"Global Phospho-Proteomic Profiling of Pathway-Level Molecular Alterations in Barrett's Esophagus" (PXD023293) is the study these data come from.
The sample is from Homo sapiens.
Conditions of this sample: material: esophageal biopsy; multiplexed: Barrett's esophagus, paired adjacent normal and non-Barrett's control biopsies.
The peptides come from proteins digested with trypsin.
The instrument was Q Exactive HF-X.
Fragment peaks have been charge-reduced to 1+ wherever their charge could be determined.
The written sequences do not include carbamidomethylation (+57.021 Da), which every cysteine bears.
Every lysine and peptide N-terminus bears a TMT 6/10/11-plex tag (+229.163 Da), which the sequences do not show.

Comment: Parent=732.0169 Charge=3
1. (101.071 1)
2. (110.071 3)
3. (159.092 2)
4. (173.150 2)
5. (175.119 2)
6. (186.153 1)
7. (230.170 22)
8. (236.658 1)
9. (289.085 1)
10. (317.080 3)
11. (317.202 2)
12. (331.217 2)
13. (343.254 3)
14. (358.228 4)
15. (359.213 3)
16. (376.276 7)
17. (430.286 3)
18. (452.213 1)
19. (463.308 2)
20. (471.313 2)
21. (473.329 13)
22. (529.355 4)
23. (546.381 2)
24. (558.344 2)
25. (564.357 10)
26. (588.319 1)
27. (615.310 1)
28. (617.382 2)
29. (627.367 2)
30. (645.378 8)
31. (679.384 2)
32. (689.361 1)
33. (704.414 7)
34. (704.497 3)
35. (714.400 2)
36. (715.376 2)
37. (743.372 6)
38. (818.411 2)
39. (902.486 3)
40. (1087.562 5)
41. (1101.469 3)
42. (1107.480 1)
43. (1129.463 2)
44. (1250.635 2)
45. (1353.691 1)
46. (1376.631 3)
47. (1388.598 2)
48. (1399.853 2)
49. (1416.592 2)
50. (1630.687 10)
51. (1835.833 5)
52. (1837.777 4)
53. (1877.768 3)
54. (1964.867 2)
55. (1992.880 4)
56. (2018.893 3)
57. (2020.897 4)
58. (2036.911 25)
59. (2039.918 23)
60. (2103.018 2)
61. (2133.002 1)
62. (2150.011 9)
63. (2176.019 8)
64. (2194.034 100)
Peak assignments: 101.071 is imm Q | 159.092 is imm W | 230.170 is whole tag | 331.217 is a(1) | 359.213 is b(1) | 376.276 is y(1) | 463.308 is y(2) | 564.357 is y(3) | 588.319 is b(3) | 679.384 is y(4) | 689.361 is b(4) | 818.411 is b(5) | 1101.469 is a(7) | 1129.463 is b(7) | 1376.631 is y(9) | 1388.598 is a(9) | 1416.592 is b(9) | 1630.687 is b(11) | 1835.833 is y(13) | 2194.034 is precursor
Possible identities:
- ETQTECEWTVDTSK and a sodium ion in place of a proton (+21.982 Da), position not fixed by the fragments (good)
Source protein: Desmoplakin (DSP, P15924) | Position in protein: 1952-1965 | Organism: Homo sapiens